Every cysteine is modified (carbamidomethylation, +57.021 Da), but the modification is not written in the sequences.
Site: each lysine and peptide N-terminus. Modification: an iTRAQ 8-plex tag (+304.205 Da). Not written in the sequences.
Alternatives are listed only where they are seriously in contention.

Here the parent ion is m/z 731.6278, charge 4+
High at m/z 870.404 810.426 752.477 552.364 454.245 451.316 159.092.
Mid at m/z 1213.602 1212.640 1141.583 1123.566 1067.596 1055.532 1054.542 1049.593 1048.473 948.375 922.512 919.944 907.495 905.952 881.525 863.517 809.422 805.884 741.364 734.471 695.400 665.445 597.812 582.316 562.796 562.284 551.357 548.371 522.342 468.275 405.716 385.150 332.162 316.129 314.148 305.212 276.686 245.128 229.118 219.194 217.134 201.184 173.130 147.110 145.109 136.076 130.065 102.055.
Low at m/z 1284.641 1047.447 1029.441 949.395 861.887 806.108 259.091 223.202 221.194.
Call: YNLDPFSAATDEEVWESLTK
Probability: 99%
Elemental formula: C118[13C]14H199N29[15N]2O43
Theoretical neutral mass: 2922.4748 Da
Protein match: AAA+ ATPase domain-containing protein (PTTT1_LOCUS43004, A0A8J9SCM1)
Residues: 739-758
Species: Phaeodactylum tricornutum
Measured neutral mass: 2922.482 Da
Explained peaks:
552.364,y2
810.426,b4
451.316,y1
159.092,imm(W)
752.477,y4
582.316,b2
881.525,y5
695.400,b3
665.445,y3
1067.596,y6
102.055,imm(E)
305.212,intact tag
1054.542,b6
468.275,b1
1141.583,b7
136.076,imm(Y)
217.134,internal-PF-28
276.686,y2(2+)
734.471,y4-18
863.517,y5-18
332.162,internal-PFS
316.129,internal-WE
314.148,internal-PFS-18
229.118,internal-LD
1123.566,b7-18
1049.593,y6-18
245.128,internal-PF
259.091,internal-EE

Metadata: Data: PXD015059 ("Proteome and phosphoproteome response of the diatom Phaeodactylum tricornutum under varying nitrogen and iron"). The origin of the sample is Phaeodactylum tricornutum. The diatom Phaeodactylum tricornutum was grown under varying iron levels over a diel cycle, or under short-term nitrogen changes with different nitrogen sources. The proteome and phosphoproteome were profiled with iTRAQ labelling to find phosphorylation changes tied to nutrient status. Trypsin digestion, iTRAQ 8-plex labelling, fractionation, IMAC phosphopeptide enrichment for phospho runs, LC-MS/MS on LTQ Orbitrap Velos or Velos Pro. Sample details: material: cells. The sample was digested using trypsin. Measured on LTQ Orbitrap Velos.